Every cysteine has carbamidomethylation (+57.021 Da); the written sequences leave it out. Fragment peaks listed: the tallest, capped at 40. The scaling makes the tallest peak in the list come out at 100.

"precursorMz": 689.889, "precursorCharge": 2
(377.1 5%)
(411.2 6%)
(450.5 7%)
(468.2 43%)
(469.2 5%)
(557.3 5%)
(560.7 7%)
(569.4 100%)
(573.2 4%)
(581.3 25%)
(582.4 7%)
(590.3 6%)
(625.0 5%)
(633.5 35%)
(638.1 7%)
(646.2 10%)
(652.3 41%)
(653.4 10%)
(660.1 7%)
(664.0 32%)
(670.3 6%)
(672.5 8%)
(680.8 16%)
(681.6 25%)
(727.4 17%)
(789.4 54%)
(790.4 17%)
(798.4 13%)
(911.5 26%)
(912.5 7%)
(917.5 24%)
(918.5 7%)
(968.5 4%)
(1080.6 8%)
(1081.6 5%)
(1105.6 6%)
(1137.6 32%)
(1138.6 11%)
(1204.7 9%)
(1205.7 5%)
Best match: LKGYQHAIGHVR - near certain, 99%
Mods: none
Chemical formula: C62H99N21O15
Theoretical neutral mass: 1377.7630 Da
Matched intensity: 81%
Backbone bonds with an ion: 11 of 11
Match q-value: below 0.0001
From protein: Amidophosphoribosyltransferase (purF, P65831)
Species: Staphylococcus aureus
Observed mass: 1377.763 Da
Order not shown by the fragments: none
Explained peaks: y3 (411.2), y4 (468.2), y4 iso1 (469.2), y10++ (569.4), b5-NH3 (573.2), y5 (581.3), y5 iso1 (582.4), b5 (590.3), y11++ (633.5), y6 (652.3), y6 iso1 (653.4), precursor-H2O++ (680.8), b6 (727.4), y7 (789.4), y7 iso1 (790.4), b7 (798.4), b8 (911.5), b8 iso1 (912.5), y8 (917.5), y8 iso1 (918.5), b9 (968.5), y9 (1080.6), y9 iso1 (1081.6), b10 (1105.6), y10 (1137.6), y10 iso1 (1138.6), b11 (1204.7), b11 iso1 (1205.7)

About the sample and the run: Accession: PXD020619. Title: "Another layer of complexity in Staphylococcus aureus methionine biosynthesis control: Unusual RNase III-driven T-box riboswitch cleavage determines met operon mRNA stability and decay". Species: Staphylococcus aureus subsp. aureus str. Newman. Experimental condition: strain: Newman; material: cells; medium: chemically defined medium without methionine; treatment: methionine addition after methionine deprivation; dose: 10 mM methionine; time: 240 min after methionine addition; method: Orbitrap Elite, label-free. The peptides come from proteins digested with trypsin. MS/MS fragmentation: CID. The fragment scans are low resolution (about ±0.5 m/z).